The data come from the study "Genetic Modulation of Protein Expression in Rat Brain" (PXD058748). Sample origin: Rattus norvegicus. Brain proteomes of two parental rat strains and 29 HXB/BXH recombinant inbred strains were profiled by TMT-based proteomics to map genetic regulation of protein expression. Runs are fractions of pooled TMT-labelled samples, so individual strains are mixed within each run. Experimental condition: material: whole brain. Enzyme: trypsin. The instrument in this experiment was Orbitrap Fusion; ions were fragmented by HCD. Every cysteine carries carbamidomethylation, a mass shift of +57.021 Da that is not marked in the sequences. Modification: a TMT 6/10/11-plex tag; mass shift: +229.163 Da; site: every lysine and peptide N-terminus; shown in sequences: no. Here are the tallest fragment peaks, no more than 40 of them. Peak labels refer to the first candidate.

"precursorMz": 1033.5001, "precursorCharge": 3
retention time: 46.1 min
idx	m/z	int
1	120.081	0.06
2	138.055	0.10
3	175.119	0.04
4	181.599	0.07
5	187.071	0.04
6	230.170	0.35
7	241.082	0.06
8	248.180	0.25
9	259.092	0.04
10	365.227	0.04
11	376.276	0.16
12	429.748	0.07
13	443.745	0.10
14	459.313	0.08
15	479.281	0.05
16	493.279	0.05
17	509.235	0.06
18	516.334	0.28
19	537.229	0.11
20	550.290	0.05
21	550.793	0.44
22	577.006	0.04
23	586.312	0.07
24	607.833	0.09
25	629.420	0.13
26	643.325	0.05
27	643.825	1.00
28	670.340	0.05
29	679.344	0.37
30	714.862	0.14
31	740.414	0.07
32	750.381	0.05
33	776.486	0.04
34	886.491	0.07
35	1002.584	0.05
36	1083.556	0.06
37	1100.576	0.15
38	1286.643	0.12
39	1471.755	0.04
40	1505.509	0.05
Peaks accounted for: 376.276 [y1]; 886.491 [b5]; 443.745 [b5++]; 493.279 [b6++]; 1100.576 [b7]; 550.793 [b7++]; 586.312 [b8++]; 1286.643 [b9]; 643.825 [b9++]; 679.344 [b10++]; 714.862 [b11++]; 750.381 [b12++]; 459.313 [y2-CH4SO]; 516.334 [y3-CH4SO]; 629.420 [y4-CH4SO]; 776.486 [y5-CH4SO]; 740.414 [b4-NH3]; 1083.556 [b7-NH3]; 670.340 [b10-H2O++]; 187.071 [internal DA]; 241.082 [internal EE-H2O]; 259.092 [internal EE]; 120.081 [imm. F]; 230.170 [intact tag]
Matches:
* LREEEVDADAAAAEEEDGEFLGM(ox)K, 90%
Elemental formula: C125[13C]8H210N30[15N]2O50S | Precursor error: -0.6 ppm | Cleavages seen: 9 of 23 | From protein: Protein YIPF3 (Yipf3, Q6TUD4) | Taxon: Rattus norvegicus | Measured neutral mass: 3097.478 Da | Residues the ladder does not order: L1-E5, A13-M23